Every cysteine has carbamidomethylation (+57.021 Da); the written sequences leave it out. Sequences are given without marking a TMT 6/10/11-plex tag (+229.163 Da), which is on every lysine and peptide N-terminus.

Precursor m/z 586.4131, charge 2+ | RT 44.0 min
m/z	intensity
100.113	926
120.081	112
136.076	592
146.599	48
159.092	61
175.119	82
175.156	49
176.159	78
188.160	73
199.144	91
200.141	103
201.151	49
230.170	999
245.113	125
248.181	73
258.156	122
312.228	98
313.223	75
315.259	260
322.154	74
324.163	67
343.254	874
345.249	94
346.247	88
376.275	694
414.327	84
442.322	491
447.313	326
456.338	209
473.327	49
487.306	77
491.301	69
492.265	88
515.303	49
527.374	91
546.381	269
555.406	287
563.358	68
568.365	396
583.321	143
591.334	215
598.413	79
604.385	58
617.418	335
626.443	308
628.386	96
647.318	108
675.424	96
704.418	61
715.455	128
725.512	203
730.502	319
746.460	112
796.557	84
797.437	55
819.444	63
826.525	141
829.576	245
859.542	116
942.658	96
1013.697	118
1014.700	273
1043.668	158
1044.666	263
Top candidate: LVLAVAK (prob. 99%)
Mods: only the fixed ones
Molecular formula: C50[13C]8H104N10[15N]2O12
Share of listed intensity explained: 46%
Bond coverage: 6 of 6
From protein: Molybdate ABC transporter substrate-binding protein (modA, A0A6P1ZBT7)
Protein positions: 102-108
Taxon: Oceanidesulfovibrio marinus
Assigned peaks: 230.170 tag ion, 343.254 b(1), 376.275 y(1), 442.322 b(2), 617.418 y(4), 447.313 y(2), 730.502 y(5), 626.443 b(4), 555.406 b(3), 546.381 y(3), 315.259 a(1), 829.576 y(6), 725.512 b(5), 414.327 a(2)

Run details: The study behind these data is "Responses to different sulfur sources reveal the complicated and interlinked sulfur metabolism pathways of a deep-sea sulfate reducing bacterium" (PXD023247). The sample under study is from Oceanidesulfovibrio marinus. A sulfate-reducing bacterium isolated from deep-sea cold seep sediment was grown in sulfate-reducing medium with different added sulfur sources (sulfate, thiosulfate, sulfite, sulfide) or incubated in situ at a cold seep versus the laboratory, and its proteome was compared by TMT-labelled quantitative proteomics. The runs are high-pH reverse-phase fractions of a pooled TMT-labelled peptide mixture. Experimental condition: run type: fraction series; strain: CS1; material: cells. The enzyme used for digestion was trypsin. The instrument in this experiment was Q Exactive Plus; ions were fragmented by HCD.